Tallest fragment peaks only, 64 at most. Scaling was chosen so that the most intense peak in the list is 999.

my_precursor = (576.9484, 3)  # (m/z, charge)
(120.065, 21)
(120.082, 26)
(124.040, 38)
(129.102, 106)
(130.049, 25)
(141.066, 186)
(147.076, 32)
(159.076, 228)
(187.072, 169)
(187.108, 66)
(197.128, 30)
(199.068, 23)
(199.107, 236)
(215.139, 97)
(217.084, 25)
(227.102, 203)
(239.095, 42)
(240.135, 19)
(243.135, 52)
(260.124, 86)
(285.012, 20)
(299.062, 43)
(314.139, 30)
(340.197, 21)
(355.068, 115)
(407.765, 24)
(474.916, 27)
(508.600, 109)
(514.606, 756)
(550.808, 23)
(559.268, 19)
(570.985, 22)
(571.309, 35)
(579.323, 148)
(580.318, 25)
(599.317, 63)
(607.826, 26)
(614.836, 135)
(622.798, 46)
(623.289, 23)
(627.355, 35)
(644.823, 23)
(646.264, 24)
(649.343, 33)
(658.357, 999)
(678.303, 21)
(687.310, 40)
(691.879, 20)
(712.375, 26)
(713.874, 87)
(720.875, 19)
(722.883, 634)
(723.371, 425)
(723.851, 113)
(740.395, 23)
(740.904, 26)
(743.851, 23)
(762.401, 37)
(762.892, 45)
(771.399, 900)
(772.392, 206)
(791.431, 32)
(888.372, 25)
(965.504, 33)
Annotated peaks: y3 at 260.124, y6 at 599.317, y12(2+) at 622.798, y13(2+) at 687.310, y14(2+) at 743.851, b2 at 243.135, y13-H2O(2+) at 678.303, a2 at 215.139
Rank 1: EILESEEKGDPNKPSG - fairly high, 90%
Formula: C72H117N19O30; Calculated mass: 1727.8214 Da; Explained intensity: 6%; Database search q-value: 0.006; Protein match: PDZ and LIM domain protein 1 (PDLIM1, O00151); Protein positions: 221-236; Protein's organism: Homo sapiens; Measured neutral mass: 1727.823 Da

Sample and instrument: Sample: Homo sapiens. Healthy donors gave serum before a meal and 3, 5, 7 and 9 h after a meal to follow how microbiota-derived (non-human) peptides in the bloodstream change over time after food intake. Serum peptidomes were searched against a combined human and human-microbiota protein database. Sample conditions: material: blood serum; clinical group: healthy; extract: endogenous peptides (below 10 kDa ultrafiltrate, C18 desalted). Take into account that no protease digestion was applied to these peptides. The peptides were measured on Q Exactive HF.